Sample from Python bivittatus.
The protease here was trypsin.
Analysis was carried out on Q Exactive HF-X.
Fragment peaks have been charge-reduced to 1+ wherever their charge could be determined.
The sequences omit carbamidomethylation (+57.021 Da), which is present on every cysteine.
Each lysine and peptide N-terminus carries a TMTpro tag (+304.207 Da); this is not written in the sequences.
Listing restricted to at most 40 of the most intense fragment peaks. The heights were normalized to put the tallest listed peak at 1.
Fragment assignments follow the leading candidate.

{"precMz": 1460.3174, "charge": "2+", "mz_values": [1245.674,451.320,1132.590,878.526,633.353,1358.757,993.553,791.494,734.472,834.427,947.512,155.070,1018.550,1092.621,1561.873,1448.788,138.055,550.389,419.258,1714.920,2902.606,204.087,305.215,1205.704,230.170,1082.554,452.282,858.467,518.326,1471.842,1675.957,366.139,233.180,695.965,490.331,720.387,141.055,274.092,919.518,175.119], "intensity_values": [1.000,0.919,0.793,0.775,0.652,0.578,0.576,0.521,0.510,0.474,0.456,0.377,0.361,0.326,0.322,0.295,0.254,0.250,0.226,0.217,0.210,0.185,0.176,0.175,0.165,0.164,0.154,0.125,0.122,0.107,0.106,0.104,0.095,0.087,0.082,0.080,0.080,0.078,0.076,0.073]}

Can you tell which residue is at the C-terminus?
That is lysine (K).

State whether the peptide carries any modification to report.
Modifications to report: none.

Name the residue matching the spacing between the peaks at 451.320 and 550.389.
Delta = 99.069; match: valine (V) (residue mass 99.068).

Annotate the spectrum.
  451.320 y1 +K
  550.389 y2 +V
  734.472 y4 +PS
  791.494 y5 +G
  878.526 y6 +S
  993.553 y7 +D
  1092.621 y8 +V
  1205.704 y9 +I
  1448.788 y11 +NE
  1561.873 y12 +L
  419.258 b1 +N
  518.326 b2 +V
  633.353 b3 +D
  720.387 b4 +S
  834.427 b5 +N
  947.512 b6 +L
  1018.550 b7 +A
  1132.590 b8 +N
  1245.674 b9 +L
  1358.757 b10 +I
  1471.842 b11 +L
  1714.920 b13 +NE
  490.331 a2
  919.518 a6
  305.215 cleaved tag

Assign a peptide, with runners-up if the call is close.
NVDSNLANLILNEIVDSGPSVK, probability 0.99

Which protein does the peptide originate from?
Spastin (SPAST, A0A9F2WCK7), residues 310 to 331.

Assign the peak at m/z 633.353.
The peak at m/z 633.353 comes from b3, that is, the first 3 residues (NVD), charge 1+.

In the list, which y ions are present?
y1, y2, y4, y5, y6, y7, y8, y9, y11 and y12.